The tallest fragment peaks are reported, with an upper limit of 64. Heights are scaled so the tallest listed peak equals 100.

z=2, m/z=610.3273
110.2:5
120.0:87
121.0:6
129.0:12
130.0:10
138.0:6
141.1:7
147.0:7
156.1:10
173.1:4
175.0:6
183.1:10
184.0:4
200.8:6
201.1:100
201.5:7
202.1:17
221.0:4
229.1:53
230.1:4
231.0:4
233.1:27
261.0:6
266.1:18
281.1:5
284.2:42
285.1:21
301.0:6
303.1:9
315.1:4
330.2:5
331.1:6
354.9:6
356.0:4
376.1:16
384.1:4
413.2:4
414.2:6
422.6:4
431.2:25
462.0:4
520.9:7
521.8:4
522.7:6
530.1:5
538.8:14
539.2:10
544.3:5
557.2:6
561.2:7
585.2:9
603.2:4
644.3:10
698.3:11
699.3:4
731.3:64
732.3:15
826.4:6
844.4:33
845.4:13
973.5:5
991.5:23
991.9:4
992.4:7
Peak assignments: 147.0 (y1), 284.2 (y2), 431.2 (y3), 530.1 (y4), 644.3 (y5), 731.3 (y6), 844.4 (y7), 991.5 (y8), 229.1 (b2), 376.1 (b3), 129.0 (y1-H2O), 266.1 (y2-H2O), 413.2 (y3-H2O), 414.2 (y3-NH3), 826.4 (y7-H2O), 973.5 (y8-H2O), 201.1 (a2), 110.2 (imm H), 120.0 (imm F), 732.3 (y6+i), 845.4 (y7+i)
Call: DLFLSNVFHK - 99%
Monoisotopic mass: 1218.6397 Da
Precursor error: +0.3 ppm
Cleavages seen: 8 of 9
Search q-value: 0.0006
Precursor neutral mass: 1218.640 Da
Order not fixed by the main ion series: D1-L2

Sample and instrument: Protein digestion was performed with trypsin. The spectra were recorded with HCD fragmentation. MS2 resolution: low (0.5 m/z tolerance).